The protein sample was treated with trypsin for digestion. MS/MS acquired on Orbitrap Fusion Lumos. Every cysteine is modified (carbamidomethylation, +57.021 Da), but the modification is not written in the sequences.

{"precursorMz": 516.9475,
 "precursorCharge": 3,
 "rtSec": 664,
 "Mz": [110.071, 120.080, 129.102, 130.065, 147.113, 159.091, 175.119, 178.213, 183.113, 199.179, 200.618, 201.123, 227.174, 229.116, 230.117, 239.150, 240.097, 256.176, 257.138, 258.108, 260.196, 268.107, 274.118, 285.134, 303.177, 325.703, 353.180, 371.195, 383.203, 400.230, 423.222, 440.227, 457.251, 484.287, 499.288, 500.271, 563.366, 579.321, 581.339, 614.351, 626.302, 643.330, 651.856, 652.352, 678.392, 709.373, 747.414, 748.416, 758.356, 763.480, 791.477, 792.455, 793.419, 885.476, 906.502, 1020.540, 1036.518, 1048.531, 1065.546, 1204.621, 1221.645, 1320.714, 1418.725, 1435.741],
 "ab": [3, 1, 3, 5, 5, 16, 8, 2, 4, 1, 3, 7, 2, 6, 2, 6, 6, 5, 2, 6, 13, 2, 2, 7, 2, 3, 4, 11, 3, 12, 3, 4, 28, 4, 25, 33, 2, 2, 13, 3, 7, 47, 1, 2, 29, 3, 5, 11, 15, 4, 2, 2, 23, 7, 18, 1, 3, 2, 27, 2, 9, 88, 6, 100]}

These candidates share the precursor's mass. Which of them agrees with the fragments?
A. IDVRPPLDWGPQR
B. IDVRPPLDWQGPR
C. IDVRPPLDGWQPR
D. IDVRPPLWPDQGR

Option A. The b and y ion matches total 17 for A, 14 for B, 15 for C and 11 for D.

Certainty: very high, 99%
Ion assignments:
159.091	immonium W
175.119	y1
200.618	y3 2+
201.123	a2
229.116	b2
256.176	VR internal
303.177	y2
383.203	y3-NH3
400.230	y3
423.222	PPLD internal
440.227	y4-NH3
457.251	y4
484.287	b4
581.339	b5
626.302	y5-NH3
643.330	y5
651.856	y11-H2O 2+
652.352	y11-NH3 2+
678.392	b6
709.373	y12-H2O 2+
758.356	y6
763.480	a7
791.477	b7
906.502	b8
1065.546	y9
1204.621	y10-NH3
1221.645	y10
1320.714	y11
1418.725	y12-NH3
1435.741	y12